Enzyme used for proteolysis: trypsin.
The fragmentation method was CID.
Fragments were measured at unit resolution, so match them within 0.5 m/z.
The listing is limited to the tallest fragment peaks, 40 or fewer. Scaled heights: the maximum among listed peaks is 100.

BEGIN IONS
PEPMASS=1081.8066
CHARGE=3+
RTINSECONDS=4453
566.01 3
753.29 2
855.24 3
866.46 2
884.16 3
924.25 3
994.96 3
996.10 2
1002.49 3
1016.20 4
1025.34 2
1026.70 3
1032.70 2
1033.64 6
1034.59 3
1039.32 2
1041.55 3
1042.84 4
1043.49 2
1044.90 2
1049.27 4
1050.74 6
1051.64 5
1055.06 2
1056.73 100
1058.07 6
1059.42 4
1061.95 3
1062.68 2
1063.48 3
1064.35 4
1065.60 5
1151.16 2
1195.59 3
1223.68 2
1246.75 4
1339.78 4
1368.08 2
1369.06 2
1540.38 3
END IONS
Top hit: DPTQQTAIDNFM[+15.9949]VQELDGTQNEWGW[+15.9949]C[+57.0215]K
P(correct): 0.30
Close rivals: none of these (confidence 0.70)
What each peak is: y4 = 566.01 | b8 = 855.24 | b24^2+ = 1368.08